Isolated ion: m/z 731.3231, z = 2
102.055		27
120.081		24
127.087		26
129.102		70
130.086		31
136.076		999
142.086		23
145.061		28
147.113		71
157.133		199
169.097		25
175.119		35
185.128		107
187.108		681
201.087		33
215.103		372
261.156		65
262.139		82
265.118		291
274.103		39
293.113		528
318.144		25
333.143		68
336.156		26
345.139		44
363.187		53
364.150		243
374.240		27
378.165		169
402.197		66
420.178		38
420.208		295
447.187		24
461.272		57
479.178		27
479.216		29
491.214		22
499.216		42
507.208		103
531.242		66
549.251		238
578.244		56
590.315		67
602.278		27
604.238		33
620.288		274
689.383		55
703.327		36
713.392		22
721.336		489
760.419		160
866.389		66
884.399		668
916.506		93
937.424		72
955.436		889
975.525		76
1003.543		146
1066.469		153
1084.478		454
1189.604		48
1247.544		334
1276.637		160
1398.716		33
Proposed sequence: DVYEAYTAEGTDK
Certainty: almost certain
Modifications: none
Share of listed intensity explained: 82%
Bonds covered: 11 of 12
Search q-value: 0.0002
From protein: Elongation factor 2 (fusA, A0A060HQK7)
Protein positions: 255-267
Neutral mass: 1460.632 Da
Labelled peaks: 136.076 imm. Y, 955.436 y9, 187.108 a2, 884.399 y8, 293.113 int(YE), 721.336 y7, 1084.478 y10, 215.103 b2, 1247.544 y11, 420.208 y4, 265.118 int(YT), 620.288 y6, 364.150 int(YEA), 549.251 y5, 378.165 b3, 1066.469 y10-H2O, 507.208 b4, 262.139 y2, 937.424 y9-H2O, 147.113 y1, 129.102 y1-H2O, 531.242 y5-H2O, 402.197 y4-H2O, 866.389 y8-H2O, 578.244 b5, 363.187 y3, 274.103 int(GTD), 703.327 y7-H2O, 201.087 int(EA), 130.086 y1-NH3, 479.216 a4, 602.278 y6-H2O, 102.055 imm. E, 336.156 int(AYT), 318.144 int(AYT-H2O)

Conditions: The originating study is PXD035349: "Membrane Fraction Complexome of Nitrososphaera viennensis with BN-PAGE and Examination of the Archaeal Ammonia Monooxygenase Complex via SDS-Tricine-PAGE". The sample material stems from Nitrososphaera viennensis EN76. The sample: strain: EN76; material: membrane fraction; medium: freshwater medium with ammonium chloride and pyruvate; setting: continuous bioreactor culture; extract: n-dodecyl-beta-D-maltoside solubilised membrane proteins, gel bands. The digesting enzyme was trypsin. Mass spectrometer: Q Exactive HF. These are deconvoluted peaks, so an ion of higher charge, the precursor included, can appear at its 1+ m/z.